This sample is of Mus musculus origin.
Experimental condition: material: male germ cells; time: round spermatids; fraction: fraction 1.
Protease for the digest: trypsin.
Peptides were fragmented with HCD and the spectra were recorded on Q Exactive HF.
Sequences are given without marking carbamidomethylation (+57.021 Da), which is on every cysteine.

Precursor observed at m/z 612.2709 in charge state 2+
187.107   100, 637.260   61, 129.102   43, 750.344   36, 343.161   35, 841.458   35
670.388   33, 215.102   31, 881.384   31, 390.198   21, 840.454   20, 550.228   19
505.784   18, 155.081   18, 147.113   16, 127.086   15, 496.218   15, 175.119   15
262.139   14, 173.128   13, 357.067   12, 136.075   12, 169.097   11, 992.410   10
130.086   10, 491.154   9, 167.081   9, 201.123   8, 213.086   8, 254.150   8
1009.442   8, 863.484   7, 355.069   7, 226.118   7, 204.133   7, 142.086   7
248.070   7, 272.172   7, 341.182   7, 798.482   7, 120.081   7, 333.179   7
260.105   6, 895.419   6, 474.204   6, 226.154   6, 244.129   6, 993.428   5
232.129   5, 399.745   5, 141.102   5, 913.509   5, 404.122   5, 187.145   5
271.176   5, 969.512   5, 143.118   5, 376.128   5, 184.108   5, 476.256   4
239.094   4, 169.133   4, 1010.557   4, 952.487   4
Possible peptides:
  DVQMISCGADK (99%)
Modifications: only the fixed ones; Calculated monoisotopic mass: 1222.5322 Da; Precursor error: -4.1 ppm; Explained intensity: 58%; Backbone bonds with an ion: 9 of 10; Observed mass: 1222.527 Da; Residues whose order the peaks leave open: D1-V2
Marked peaks:
- 129.102: y1-H2O
- 130.086: y1-NH3
- 147.113: y1
- 173.128: int IS-CO
- 187.107: a2
- 201.123: int IS
- 215.102: b2
- 244.129: y2-H2O
- 248.070: int SC
- 260.105: int QM
- 262.139: y2
- 333.179: y3
- 343.161: b3
- 376.128: int SCGA
- 390.198: y4
- 404.122: int CGAD
- 474.204: b4
- 496.218: y9-H2O^2
- 550.228: y5
- 637.260: y6
- 750.344: y7
- 881.384: y8
- 992.410: y9-NH3
- 1009.442: y9